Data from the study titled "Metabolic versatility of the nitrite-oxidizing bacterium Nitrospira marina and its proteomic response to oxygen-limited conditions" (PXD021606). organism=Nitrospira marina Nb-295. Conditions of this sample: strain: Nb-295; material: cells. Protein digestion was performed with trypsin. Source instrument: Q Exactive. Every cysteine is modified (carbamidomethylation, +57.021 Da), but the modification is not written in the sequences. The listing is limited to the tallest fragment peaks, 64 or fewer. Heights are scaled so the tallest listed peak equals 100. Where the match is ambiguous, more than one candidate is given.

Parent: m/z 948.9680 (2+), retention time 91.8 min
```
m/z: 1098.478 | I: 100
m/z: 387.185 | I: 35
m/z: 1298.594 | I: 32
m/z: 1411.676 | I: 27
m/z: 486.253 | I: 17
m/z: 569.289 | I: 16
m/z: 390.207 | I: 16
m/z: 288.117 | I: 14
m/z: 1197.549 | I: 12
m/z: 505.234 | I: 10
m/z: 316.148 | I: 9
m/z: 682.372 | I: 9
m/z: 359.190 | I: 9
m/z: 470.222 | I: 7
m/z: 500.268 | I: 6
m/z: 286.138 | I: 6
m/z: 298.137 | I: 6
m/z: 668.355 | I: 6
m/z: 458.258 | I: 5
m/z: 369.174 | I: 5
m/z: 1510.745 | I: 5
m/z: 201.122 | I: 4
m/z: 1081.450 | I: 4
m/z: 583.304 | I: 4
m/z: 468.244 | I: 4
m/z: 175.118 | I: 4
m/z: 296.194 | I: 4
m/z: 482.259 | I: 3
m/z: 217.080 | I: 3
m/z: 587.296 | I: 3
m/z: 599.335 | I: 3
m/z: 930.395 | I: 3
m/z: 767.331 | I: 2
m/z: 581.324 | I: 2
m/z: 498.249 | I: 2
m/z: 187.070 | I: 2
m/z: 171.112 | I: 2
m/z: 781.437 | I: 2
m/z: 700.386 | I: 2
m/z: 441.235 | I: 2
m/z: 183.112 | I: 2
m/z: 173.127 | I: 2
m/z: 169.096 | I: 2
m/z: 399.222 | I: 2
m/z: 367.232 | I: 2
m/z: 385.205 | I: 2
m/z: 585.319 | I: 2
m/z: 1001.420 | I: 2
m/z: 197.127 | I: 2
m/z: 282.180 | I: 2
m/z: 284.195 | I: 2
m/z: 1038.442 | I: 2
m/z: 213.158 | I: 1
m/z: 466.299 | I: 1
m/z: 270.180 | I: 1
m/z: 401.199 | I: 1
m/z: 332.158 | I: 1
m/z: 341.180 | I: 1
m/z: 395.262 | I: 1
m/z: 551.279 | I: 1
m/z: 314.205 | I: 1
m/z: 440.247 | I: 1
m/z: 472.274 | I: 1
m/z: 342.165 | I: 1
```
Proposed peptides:
1. VTEAVVTVPAYFDDSQR	0.99
Elemental formula: C84H129N21O29 | Bond coverage: 12 of 16 | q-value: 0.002 | Observed mass: 1895.921 Da
Explained peaks: 1098.478 [y9] | 1298.594 [y11] | 390.207 [y3] | 1197.549 [y10] | 505.234 [y4] | 682.372 [b7-H2O] | 500.268 [b5] | 201.122 [b2] | 1081.450 [y9-NH3] | 175.118 [y1] | 482.259 [b5-H2O] | 599.335 [b6] | 930.395 [y7] | 767.331 [y6] | 581.324 [b6-H2O] | 171.112 [AV internal] | 781.437 [b8-H2O] | 700.386 [b7] | 183.112 [b2-H2O] | 173.127 [a2] | 169.096 [PA internal] | 399.222 [EAVV internal] | 1001.420 [y8] | 197.127 [VP internal] | 270.180 [AVV internal] | 401.199 [b4] | 332.158 [PAY internal] | 472.274 [a5]